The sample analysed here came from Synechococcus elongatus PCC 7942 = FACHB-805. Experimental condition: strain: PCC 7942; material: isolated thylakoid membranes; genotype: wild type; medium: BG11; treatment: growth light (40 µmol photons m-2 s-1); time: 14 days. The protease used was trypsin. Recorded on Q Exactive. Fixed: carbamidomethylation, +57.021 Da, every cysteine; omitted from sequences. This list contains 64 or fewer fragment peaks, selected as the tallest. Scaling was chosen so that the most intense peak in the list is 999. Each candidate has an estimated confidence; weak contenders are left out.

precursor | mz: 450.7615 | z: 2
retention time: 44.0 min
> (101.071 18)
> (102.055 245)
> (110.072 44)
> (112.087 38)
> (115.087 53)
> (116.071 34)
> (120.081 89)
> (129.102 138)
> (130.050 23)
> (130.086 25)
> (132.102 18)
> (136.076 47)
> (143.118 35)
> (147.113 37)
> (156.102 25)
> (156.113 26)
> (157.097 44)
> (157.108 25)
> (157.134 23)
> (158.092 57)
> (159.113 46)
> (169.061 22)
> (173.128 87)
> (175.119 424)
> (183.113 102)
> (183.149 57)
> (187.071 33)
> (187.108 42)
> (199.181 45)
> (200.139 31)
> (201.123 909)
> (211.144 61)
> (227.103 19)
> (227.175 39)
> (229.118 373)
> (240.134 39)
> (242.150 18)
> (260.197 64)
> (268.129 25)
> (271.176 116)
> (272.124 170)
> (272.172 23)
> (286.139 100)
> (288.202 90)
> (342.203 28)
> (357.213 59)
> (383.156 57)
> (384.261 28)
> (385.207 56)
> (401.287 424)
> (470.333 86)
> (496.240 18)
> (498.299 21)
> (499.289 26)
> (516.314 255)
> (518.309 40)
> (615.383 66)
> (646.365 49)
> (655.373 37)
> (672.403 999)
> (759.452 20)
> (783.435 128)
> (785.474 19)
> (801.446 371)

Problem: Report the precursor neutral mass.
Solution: 899.508 Da = 2 × (m/z − 1.00728).

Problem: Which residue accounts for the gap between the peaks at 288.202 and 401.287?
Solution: The separation is 113.085, consistent with leucine or isoleucine (L/I) at residue mass 113.084.

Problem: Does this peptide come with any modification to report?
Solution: None to report.

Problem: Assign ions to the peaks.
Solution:
* 102.055 = immonium E
* 112.087 = immonium R-NH3
* 129.102 = int. GV-CO
* 157.097 = int. GV
* 157.108 = y1-H2O
* 158.092 = y1-NH3
* 169.061 = int. EG-H2O
* 175.119 = y1
* 187.071 = int. EG
* 199.181 = int. LL-CO
* 201.123 = a2
* 227.175 = int. LL
* 229.118 = b2
* 268.129 = b3-H2O
* 271.176 = y2-NH3
* 272.124 = int. GVD
* 286.139 = b3
* 288.202 = y2
* 342.203 = int. DLL
* 357.213 = a4
* 384.261 = y3-NH3
* 385.207 = b4
* 401.287 = y3
* 498.299 = y4-H2O
* 499.289 = y4-NH3
* 516.314 = y4
* 615.383 = y5
* 655.373 = y6-NH3
* 672.403 = y6
* 783.435 = y7-H2O
* 801.446 = y7

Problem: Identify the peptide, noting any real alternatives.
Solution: VEGVDLLR
Match confidence: secure